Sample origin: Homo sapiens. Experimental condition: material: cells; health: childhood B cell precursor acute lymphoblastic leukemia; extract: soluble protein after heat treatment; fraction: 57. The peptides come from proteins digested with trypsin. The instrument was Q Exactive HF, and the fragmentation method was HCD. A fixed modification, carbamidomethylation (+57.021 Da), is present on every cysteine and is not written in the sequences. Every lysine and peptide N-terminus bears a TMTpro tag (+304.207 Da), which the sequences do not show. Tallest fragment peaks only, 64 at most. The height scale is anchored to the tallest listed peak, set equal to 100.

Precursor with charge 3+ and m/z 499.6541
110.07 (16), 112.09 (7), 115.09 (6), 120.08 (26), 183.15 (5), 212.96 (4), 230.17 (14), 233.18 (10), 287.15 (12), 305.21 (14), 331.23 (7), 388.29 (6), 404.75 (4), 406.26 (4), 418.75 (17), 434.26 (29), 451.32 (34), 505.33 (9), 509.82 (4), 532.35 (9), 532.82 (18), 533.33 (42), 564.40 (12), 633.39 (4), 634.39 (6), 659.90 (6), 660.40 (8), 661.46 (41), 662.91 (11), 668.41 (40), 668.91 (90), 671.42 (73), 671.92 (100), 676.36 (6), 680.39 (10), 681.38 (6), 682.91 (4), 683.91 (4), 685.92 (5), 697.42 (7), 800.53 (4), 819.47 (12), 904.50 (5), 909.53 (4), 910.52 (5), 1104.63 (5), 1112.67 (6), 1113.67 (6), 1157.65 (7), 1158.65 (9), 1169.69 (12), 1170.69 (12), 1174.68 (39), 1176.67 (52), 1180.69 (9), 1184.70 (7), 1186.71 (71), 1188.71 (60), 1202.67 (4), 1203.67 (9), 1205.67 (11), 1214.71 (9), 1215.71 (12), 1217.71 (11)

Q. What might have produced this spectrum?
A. EVFRPLK
Match confidence: very high, 99%

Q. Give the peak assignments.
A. 112.09 imm. R-NH3 | 120.08 imm. F | 305.21 intact tag | 331.23 y3++ | 406.26 a1 | 418.75 b4++ | 434.26 b1 | 451.32 y1 | 505.33 a2 | 532.35 y6++ | 533.33 b2 | 564.40 y2 | 661.46 y3 | 680.39 b3 | 800.53 y4-NH3 | 819.47 b4-NH3

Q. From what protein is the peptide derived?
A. Mitogen-activated protein kinase kinase kinase kinase 4 (MAP4K4, O95819), residues 732 to 738.

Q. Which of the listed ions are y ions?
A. y1, y2, y3 and y6.